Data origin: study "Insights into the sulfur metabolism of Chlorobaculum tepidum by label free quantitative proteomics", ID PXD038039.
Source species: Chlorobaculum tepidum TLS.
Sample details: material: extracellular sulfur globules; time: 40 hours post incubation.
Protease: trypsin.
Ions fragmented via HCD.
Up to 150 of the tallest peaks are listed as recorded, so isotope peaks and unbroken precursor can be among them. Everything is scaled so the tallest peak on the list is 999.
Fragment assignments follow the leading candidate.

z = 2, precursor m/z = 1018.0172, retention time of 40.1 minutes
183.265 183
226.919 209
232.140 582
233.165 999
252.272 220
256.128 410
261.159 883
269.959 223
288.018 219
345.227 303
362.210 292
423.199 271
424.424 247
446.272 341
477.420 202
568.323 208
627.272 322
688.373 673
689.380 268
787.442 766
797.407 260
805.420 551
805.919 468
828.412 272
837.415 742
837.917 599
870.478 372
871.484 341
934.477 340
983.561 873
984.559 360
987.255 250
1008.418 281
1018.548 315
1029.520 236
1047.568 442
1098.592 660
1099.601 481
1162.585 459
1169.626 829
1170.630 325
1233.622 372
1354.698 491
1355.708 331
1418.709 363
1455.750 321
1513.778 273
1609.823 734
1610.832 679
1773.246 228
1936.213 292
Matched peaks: 232.14 y2, 345.23 y3, 446.27 y4, 688.37 y6, 787.44 y7, 934.48 y8, 1047.57 y9, 1162.59 y10, 1233.62 y11, 1418.71 y13, 837.42 y16^2, 261.16 b2, 362.21 b3, 870.48 y8-64, 983.56 y9-64, 1098.59 y10-64, 1169.63 y11-64, 1354.70 y13-64, 1455.75 y14-64, 1609.82 y16-64, 805.42 y16-64^2, 828.41 y16-18^2, 233.17 a2, 256.13 int(TPG), 689.38 y6 iso1, 805.92 y16-64^2 iso1, 837.92 y16^2 iso1, 871.48 y8-64 iso1, 984.56 y9-64 iso1, 1099.60 y10-64 iso1, 1170.63 y11-64 iso1, 1355.71 y13-64 iso1, 1610.83 y16-64 iso1
Assignment: FLTPGTGQADLM[Oxidation]VNQTIGR, probability 99%
Mods: oxidation on M12
Calculated monoisotopic mass: 2034.0204 Da
Mass error: -0.3 ppm
Matched intensity: 79%
Bond coverage: 12 of 18
Protein: Uncharacterized protein (CT1035, Q8KDL2)
Protein positions: 164-182
Protein's organism: Chlorobaculum tepidum
Measured neutral mass: 2034.020 Da